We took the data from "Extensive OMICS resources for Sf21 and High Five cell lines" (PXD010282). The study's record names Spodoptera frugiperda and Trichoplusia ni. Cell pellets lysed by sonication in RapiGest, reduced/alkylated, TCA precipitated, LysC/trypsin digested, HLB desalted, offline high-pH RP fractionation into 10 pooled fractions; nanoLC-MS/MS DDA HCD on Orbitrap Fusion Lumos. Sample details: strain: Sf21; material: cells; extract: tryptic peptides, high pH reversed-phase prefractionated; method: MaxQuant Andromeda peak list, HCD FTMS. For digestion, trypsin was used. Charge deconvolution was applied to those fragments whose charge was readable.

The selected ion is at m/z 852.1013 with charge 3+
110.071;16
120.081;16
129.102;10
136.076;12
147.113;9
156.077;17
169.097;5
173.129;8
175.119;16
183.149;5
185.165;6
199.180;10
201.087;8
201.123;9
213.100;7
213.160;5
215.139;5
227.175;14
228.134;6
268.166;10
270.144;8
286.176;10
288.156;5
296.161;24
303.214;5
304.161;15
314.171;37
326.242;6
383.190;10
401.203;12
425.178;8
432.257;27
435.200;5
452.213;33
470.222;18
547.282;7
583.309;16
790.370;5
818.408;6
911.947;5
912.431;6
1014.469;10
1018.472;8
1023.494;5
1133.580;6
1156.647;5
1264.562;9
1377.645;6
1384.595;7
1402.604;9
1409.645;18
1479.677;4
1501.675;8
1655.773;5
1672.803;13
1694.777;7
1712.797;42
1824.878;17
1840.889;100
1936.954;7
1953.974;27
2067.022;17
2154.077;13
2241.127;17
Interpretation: (+42.01)-ASLSSLLPAPTQQVWDRDDERK (prob. 99%)
Calculated mass: 2553.2823 Da | Error: -0.1 ppm | Matched intensity: 56% | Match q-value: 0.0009 | Order taken from the database: A1-S2, S5-L6, P8-A9, P10-D16, R17-D18
Fragment assignments:
y15 1840.889
b3 314.171
y3 432.257
y16 1953.974
b3-H2O 296.161
b5-H2O 470.222
y19 2241.127
b6-H2O 583.309
int. LL 227.175
y13 1672.803
y18 2154.077
b4 401.203
b4-H2O 383.190
a3 286.176
int. LL-CO 199.180
y1-H2O 129.102
int. SL 201.123
y1 147.113
int. APT 270.144
b2 201.087
int. SL-CO 173.129
y16-NH3 1936.954
y4 547.282
y15-NH3 2+ 912.431
y6 818.408
int. QV 228.134
y2 303.214
y15-H2O 2+ 911.947
int. SLS 288.156
y13-NH3 1655.773
int. PA 169.097